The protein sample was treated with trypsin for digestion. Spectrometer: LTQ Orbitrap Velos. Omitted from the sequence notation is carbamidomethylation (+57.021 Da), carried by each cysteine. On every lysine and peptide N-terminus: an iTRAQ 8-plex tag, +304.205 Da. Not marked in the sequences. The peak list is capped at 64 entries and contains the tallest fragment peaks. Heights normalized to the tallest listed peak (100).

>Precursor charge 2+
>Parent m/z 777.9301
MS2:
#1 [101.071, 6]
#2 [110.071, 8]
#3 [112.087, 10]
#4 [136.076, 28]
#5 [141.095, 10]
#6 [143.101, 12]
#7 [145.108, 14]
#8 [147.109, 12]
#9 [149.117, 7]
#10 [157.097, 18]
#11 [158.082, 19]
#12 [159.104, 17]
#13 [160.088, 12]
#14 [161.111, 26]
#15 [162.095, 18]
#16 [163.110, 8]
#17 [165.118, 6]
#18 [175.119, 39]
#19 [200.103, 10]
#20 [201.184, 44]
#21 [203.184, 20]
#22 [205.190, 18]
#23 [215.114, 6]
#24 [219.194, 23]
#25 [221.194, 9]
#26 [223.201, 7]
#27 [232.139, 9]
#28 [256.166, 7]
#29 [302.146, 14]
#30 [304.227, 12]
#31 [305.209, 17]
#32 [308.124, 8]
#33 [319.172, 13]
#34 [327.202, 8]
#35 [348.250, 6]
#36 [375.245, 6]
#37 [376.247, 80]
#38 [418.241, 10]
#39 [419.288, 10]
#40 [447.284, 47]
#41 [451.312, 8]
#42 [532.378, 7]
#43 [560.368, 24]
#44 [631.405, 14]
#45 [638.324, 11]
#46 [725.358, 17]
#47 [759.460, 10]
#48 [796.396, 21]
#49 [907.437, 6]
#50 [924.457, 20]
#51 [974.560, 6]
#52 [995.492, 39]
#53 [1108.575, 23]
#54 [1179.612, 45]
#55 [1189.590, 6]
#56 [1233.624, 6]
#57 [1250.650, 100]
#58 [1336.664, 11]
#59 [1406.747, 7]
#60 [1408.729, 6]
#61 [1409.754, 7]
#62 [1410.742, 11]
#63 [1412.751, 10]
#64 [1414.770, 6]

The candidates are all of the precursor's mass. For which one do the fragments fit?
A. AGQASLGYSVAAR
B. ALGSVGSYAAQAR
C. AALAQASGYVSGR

AALAQASGYVSGR (C). Matches (b and y ions) = 3 for A, 3 for B and 17 for C.

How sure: 99%
What each peak is: 101.071 imm Q; 112.087 imm R-NH3; 136.076 imm Y; 175.119 y1; 200.103 int(AQ); 215.114 y2-NH3; 232.139 y2; 256.166 int(ALA); 302.146 y3-NH3; 308.124 int(SGY); 319.172 y3; 348.250 a1; 376.247 b1; 418.241 y4; 419.288 a2; 447.284 b2; 532.378 a3; 560.368 b3; 631.405 b4; 638.324 y6; 725.358 y7; 759.460 b5; 796.396 y8; 907.437 y9-NH3; 924.457 y9; 974.560 b8; 995.492 y10; 1108.575 y11; 1179.612 y12